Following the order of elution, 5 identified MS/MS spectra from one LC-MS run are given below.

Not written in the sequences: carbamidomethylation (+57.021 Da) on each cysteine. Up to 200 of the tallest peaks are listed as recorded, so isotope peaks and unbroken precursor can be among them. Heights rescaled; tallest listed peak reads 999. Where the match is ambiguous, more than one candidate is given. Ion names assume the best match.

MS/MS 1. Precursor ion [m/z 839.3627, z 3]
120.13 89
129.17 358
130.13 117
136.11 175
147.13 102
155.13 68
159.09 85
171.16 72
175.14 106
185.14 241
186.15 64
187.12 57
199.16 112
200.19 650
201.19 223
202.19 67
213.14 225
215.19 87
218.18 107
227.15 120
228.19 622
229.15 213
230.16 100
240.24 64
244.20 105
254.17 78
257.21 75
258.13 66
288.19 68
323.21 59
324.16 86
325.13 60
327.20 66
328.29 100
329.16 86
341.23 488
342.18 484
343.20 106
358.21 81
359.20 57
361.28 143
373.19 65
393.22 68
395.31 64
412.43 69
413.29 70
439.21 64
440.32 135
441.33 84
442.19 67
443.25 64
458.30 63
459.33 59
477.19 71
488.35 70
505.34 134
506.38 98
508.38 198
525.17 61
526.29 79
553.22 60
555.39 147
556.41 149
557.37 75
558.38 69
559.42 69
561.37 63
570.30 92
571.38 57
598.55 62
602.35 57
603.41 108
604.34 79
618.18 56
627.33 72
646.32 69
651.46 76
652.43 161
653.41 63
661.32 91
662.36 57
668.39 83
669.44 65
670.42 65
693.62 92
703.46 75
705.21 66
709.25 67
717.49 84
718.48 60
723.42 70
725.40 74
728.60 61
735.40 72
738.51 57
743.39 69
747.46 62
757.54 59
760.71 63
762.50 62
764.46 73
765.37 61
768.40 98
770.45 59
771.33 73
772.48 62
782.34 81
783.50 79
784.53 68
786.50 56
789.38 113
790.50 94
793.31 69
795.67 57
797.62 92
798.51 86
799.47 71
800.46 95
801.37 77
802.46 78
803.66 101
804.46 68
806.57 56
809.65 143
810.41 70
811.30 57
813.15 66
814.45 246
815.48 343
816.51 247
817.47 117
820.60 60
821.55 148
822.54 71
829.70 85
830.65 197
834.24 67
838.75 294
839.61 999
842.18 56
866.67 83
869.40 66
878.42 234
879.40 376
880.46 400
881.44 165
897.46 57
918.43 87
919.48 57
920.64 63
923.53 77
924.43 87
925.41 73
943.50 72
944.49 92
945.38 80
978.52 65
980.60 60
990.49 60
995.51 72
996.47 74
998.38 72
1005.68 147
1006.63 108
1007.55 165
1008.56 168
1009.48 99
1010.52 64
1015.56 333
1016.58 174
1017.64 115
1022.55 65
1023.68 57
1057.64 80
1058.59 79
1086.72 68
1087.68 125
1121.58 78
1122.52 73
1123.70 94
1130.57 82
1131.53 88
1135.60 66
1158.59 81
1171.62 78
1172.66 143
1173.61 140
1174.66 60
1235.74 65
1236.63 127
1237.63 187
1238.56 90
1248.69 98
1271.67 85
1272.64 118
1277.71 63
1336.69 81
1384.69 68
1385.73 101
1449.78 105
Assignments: 120.13 immonium F; 129.17 y1-H2O; 136.11 immonium Y; 147.13 y1; 185.14 a2; 200.19 y2-H2O; 213.14 b2; 218.18 y2; 505.34 y5 or b4; 508.38 y9 2+; 652.43 y6; 653.41 y6 isotope; 668.39 b5; 703.46 y12 2+; 789.38 y7; 809.65 y14 2+; 866.67 y15 2+; 879.40 b7-H2O; 897.46 b7; 918.43 y8; 919.48 y8 isotope; 1005.68 y17 2+ or b16 2+; 1015.56 y9; 1016.58 y9 isotope; 1130.57 y10; 1237.63 b10; 1238.56 b10 isotope; 1277.71 y11; 1384.69 b11
Peptide call: DPEYYDNPDKFDPEHFSAEAK selected as M+2
ID confidence: near certain
PTMs: none
Calculated monoisotopic mass: 2513.0659 Da
Cleavages seen: 13 of 20

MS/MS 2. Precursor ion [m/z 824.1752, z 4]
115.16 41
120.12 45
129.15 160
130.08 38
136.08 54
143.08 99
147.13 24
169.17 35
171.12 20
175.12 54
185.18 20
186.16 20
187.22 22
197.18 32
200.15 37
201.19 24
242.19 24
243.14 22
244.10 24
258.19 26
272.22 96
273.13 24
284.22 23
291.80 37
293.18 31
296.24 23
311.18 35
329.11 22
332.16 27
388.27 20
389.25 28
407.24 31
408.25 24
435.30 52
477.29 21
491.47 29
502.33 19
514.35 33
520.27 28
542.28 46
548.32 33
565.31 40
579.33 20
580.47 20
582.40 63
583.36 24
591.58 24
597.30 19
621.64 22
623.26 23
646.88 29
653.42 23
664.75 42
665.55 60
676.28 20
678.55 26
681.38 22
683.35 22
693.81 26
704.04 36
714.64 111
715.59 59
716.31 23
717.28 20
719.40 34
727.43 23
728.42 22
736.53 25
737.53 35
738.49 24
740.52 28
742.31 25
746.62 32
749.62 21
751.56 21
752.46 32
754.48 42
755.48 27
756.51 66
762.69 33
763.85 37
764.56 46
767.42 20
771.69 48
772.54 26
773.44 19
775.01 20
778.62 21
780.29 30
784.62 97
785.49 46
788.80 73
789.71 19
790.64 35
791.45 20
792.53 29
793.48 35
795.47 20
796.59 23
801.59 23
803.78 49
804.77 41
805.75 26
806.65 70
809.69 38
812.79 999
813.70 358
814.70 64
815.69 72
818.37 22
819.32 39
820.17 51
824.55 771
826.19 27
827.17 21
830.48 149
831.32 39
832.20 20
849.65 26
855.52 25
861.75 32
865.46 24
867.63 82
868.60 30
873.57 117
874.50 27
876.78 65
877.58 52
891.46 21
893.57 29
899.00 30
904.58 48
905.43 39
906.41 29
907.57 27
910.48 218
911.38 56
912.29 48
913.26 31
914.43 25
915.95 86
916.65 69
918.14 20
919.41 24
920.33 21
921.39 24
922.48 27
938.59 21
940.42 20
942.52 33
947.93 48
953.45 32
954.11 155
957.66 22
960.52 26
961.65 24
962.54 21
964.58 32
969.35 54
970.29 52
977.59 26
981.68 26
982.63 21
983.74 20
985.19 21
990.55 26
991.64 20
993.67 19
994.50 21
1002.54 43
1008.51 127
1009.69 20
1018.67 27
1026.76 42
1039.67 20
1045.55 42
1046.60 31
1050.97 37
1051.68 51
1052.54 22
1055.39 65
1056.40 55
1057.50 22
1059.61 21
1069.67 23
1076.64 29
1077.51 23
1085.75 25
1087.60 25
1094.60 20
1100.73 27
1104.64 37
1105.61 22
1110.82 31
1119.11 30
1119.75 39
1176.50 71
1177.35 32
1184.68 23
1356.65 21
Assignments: 120.12 immonium F; 136.08 immonium Y; 143.08 b2; 175.12 y1; 272.22 b3; 388.27 y3; 435.30 b4; 548.32 b5; 582.40 y5; 583.36 y5 isotope; 653.42 y6; 676.28 b6; 714.64 y14 2+; 754.48 y7; 784.62 y23 3+; 812.79 y16 2+; 830.48 y24 3+; 873.57 y25 3+; 910.48 y9; 911.38 y9 isotope; 915.95 y26 3+; 942.52 b8; 981.68 y10; 982.63 y10 isotope; 1356.65 b12
Peptide call: AAEYLQEHNQGDNAKPVVSFIAGVTAPPGRR selected as M+1
ID confidence: very likely
PTMs: none
Calculated monoisotopic mass: 3291.6749 Da
Cleavages seen: 17 of 30
From protein: Succinate--CoA ligase [ADP/GDP-forming] subunit alpha, mitochondrial (A0A913X3Z6)
Location: 250-280

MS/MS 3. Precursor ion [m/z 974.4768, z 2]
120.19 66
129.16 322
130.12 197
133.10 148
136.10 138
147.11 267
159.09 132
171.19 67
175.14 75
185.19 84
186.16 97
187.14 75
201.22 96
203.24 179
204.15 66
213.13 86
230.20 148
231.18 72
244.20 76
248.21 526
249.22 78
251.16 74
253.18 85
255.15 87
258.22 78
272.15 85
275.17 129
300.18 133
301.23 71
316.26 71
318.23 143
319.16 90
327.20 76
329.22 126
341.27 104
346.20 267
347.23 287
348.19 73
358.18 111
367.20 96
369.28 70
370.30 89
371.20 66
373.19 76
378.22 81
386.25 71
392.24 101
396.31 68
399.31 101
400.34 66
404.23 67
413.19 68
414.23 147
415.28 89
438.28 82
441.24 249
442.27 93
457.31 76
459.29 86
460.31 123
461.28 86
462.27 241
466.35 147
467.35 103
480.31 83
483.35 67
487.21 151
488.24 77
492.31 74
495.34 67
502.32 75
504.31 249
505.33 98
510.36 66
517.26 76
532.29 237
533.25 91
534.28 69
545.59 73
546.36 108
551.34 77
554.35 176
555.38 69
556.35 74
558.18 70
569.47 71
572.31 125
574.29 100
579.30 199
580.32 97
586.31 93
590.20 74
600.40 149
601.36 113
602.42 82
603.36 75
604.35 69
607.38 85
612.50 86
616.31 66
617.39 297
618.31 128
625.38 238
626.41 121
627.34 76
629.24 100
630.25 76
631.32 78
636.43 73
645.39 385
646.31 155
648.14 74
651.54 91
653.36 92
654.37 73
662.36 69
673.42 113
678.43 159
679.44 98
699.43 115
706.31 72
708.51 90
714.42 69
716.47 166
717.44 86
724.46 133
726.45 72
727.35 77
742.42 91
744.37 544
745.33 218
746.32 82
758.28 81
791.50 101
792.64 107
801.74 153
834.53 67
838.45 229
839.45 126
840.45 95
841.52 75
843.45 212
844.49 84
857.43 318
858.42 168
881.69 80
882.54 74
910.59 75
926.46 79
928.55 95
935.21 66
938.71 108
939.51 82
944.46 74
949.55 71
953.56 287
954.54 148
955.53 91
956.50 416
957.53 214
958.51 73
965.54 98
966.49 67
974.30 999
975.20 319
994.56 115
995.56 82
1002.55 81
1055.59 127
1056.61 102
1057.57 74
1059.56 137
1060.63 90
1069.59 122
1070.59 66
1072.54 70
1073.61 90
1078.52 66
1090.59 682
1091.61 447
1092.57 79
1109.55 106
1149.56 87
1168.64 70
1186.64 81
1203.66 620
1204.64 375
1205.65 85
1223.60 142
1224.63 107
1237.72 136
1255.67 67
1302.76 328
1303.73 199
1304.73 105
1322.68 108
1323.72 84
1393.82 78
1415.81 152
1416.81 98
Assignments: 129.16 b2; 136.10 immonium Y; 147.11 y1; 159.09 immonium W; 186.16 b3; 230.20 y2-H2O; 248.21 y2; 346.20 b4; 347.23 y3; 462.27 y4; 504.31 a5; 532.29 b5; 533.25 b5 isotope; 607.38 y5-H2O; 617.39 a6; 625.38 y5; 626.41 y5 isotope; 645.39 b6; 646.31 b6 isotope; 724.46 y6; 744.37 b7; 745.33 b7 isotope; 838.45 y7; 857.43 b8; 858.42 b8 isotope; 953.56 y8; 954.54 y8 isotope; 994.56 b9; 995.56 b9 isotope; 1090.59 y9; 1091.61 y9 isotope; 1109.55 b10; 1203.66 y10; 1204.64 y10 isotope; 1223.60 b11; 1224.63 b11 isotope; 1302.76 y11; 1303.73 y11 isotope; 1322.68 b12; 1323.72 b12 isotope; 1415.81 y12; 1416.81 y12 isotope
Peptide call: AGGCWLVIHDNVYDVTK selected as M+1
ID confidence: near certain
PTMs: only the fixed ones
Calculated monoisotopic mass: 1945.9356 Da
Cleavages seen: 15 of 16

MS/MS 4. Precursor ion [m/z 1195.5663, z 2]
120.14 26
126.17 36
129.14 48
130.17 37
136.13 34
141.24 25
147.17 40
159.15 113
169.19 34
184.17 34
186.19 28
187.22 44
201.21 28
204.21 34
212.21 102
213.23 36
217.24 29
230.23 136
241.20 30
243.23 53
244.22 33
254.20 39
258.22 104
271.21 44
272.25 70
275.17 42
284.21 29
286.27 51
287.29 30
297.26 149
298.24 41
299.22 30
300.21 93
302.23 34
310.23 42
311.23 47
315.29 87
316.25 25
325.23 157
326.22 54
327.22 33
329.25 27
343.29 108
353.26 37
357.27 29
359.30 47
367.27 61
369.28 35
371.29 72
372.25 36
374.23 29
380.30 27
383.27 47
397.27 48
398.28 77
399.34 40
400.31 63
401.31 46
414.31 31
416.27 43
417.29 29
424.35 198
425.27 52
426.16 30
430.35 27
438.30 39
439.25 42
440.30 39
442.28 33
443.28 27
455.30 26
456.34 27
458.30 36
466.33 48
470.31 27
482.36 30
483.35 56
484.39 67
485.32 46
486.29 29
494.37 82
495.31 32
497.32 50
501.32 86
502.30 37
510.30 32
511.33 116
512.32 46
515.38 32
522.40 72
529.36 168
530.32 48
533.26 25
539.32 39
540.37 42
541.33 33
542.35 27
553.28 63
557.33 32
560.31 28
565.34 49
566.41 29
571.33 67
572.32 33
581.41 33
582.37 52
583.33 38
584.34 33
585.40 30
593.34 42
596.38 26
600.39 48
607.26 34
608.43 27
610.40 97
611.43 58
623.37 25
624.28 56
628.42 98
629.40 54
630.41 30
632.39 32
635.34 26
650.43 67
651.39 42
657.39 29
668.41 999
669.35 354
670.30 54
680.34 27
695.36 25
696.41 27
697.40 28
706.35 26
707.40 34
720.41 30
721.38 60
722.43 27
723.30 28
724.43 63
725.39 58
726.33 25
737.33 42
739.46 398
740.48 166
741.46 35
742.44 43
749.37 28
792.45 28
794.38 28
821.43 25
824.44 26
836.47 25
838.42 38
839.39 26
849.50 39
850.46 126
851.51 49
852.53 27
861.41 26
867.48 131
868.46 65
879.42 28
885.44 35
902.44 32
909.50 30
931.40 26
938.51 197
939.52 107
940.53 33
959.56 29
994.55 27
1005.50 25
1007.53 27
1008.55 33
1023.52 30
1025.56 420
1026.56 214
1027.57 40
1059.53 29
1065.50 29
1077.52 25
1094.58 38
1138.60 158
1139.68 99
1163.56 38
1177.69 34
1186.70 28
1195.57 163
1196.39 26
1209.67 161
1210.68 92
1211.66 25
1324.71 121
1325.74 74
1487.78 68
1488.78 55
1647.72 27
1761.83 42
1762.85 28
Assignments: 120.14 immonium F; 136.13 immonium Y; 147.17 y1; 159.15 immonium W; 212.21 b3-H2O; 230.23 b3; 310.23 y2; 315.29 a4; 325.23 b4-H2O; 343.29 b4; 367.27 y3; 424.35 y4; 425.27 y4 isotope; 501.32 a5; 511.33 b5-H2O; 512.32 b5-H2O isotope; 529.36 b5; 530.32 b5 isotope; 571.33 y5; 572.32 y5 isotope; 600.39 a6; 610.40 b6-H2O; 628.42 b6; 650.43 y6-H2O; 668.41 y6; 669.35 y6 isotope; 721.38 y7-H2O; 724.43 b7-H2O; 739.46 y7; 740.48 y7 isotope; 742.44 b7; 849.50 y8-H2O; 850.46 y8-NH3; 851.51 y8-NH3 isotope; 867.48 y8; 868.46 y8 isotope; 885.44 b8-NH3; 902.44 b8; 938.51 y9; 939.52 y9 isotope; 1007.53 y10-H2O; 1008.55 y10-NH3; 1025.56 y10; 1026.56 y10 isotope; 1065.50 b9; 1138.60 y11; 1139.68 y11 isotope; 1163.56 b10-NH3; 1209.67 y12; 1210.68 y12 isotope; 1324.71 y13; 1325.74 y13 isotope; 1487.78 y14; 1488.78 y14 isotope; 1647.72 y15; 1761.83 y16; 1762.85 y16 isotope
Peptide call: AGTIWVNCYDALSAQAPFGGYK selected as M+1
ID confidence: near certain
PTMs: only the fixed ones
Calculated monoisotopic mass: 2388.1209 Da
Cleavages seen: 19 of 21
From protein: aldehyde dehydrogenase (NAD(+)) (A0A913Y8K8)
Location: 472-493

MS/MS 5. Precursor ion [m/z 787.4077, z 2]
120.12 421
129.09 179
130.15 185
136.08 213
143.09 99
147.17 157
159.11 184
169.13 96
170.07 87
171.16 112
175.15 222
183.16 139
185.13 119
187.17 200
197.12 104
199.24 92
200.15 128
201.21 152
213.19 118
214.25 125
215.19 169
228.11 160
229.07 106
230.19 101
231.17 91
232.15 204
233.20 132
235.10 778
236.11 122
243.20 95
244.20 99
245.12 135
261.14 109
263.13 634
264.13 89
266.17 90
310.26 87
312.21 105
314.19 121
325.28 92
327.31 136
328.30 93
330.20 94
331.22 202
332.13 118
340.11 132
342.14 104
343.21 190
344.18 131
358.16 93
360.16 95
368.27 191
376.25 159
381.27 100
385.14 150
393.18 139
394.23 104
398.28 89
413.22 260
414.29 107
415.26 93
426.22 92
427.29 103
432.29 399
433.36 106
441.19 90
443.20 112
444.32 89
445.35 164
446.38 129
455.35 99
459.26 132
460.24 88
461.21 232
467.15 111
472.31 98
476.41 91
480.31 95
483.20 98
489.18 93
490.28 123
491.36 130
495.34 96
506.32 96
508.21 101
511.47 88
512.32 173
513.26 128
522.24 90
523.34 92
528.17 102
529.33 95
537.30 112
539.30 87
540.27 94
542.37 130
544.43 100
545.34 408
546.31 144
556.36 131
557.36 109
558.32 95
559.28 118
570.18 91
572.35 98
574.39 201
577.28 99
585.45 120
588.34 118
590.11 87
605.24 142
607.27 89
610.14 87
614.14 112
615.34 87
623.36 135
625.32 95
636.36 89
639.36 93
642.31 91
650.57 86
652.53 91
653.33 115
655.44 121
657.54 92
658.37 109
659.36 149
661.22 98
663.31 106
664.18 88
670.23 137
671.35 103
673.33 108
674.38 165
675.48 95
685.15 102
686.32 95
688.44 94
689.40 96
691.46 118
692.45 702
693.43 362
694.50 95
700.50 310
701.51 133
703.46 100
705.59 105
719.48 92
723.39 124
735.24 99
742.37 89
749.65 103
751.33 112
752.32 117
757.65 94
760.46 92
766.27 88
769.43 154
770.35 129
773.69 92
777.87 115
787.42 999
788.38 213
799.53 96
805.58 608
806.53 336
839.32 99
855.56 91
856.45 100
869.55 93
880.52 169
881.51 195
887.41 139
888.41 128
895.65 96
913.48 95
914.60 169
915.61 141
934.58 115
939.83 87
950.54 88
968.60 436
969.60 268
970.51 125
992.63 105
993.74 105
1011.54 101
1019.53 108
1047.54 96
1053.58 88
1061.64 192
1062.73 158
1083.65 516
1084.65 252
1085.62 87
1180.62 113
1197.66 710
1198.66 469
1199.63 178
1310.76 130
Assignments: 120.12 immonium F; 136.08 immonium Y; 175.15 y1; 215.19 y2-NH3; 232.15 y2; 235.10 a2; 245.12 b2-H2O; 263.13 b2; 331.22 y3; 358.16 b3-H2O; 376.25 b3; 432.29 y4; 433.36 y4 isotope; 490.28 b4; 545.34 y5; 546.31 y5 isotope; 577.28 a5; 605.24 b5; 692.45 y6; 693.43 y6 isotope; 751.33 b6-NH3; 805.58 y7; 806.53 y7 isotope; 881.51 b7; 968.60 y8; 969.60 y8 isotope; 1083.65 y9; 1084.65 y9 isotope; 1197.66 y10; 1198.66 y10 isotope; 1310.76 y11
Peptide call: DFLNDYLFLTVGR selected as M+1
ID confidence: near certain
PTMs: none
Calculated monoisotopic mass: 1571.7984 Da
Cleavages seen: 11 of 12
From protein: RNA helicase (A0A913YGD1)
Location: 534-546

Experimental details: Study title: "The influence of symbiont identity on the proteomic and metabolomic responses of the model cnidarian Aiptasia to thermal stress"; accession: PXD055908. Derived from Exaiptasia diaphana. Host fraction separated from symbionts by centrifugation, freeze-dried; proteins from metabolite-extraction pellet by filter-aided prep (SDC, reduction, alkylation, trypsin), C18 desalting; nanoLC C18 gradient, Orbitrap Fusion Lumos DDA top-20 HCD, ion-trap MS2. Conditions of this sample: material: host tissue fraction (symbionts removed). enzyme=trypsin. These are HCD spectra acquired on Orbitrap Fusion Lumos. The fragment scans are low resolution (about ±0.5 m/z).